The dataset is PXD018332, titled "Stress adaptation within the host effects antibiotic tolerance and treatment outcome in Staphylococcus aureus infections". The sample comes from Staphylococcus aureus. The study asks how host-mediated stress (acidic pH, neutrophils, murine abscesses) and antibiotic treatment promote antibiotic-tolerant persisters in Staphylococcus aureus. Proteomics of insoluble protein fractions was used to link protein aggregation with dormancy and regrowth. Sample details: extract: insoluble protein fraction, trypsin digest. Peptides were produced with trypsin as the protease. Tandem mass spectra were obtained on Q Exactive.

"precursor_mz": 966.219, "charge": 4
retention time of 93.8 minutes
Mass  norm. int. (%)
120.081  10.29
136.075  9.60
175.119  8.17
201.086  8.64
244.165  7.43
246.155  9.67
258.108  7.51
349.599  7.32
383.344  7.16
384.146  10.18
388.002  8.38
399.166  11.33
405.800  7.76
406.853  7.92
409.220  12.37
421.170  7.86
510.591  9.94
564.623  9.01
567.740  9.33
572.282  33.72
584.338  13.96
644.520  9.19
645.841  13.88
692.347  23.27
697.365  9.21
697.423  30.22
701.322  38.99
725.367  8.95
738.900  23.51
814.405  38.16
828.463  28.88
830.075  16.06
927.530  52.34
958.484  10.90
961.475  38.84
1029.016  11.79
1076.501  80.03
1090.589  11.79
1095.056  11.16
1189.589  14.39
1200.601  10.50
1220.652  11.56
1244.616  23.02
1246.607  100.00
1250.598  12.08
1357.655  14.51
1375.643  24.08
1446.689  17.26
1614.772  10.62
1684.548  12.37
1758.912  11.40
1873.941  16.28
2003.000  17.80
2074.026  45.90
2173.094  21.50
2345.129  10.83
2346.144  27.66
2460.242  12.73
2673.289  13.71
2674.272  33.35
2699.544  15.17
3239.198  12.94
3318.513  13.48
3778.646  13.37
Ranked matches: {"KAEIAAIMVYEAGKPWDEAVGDAAEGIDFIEYYAR": "99%"}
Molecular formula: C176H261N41O55S
Calculated mass: 3860.8607 Da
Explained intensity: 71%
Cleavages seen: 24 of 34
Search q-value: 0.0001
From protein: 1-pyrroline-5-carboxylate dehydrogenase (rocA, P63939)
Residues: 112-146
Precursor neutral mass: 3860.847 Da
Order taken from the database: K1-A6, E11-A12, G13-W16, G21-D22
Fragment annotation:
- imm F, 120.081
- imm Y, 136.075
- y1, 175.119
- internal AE, 201.086
- y2, 246.155
- internal EAG, 258.108
- internal PWD, 399.166
- y3, 409.220
- internal YEAG, 421.170
- y4, 572.282
- b6, 584.338
- b12^2+, 645.841
- b7, 697.423
- y5, 701.322
- y6, 814.405
- b8, 828.463
- b9, 927.530
- y7, 961.475
- b19-NH3^2+, 1029.016
- y8, 1076.501
- b10, 1090.589
- y9, 1189.589
- y10, 1246.607
- y11-H2O, 1357.655
- y11, 1375.643
- y12, 1446.689
- b16, 1758.912
- b17, 1873.941
- b18, 2003.000
- b19, 2074.026
- b20, 2173.094
- b22, 2345.129
- b22 iso1, 2346.144
- b26, 2673.289
- b26 iso1, 2674.272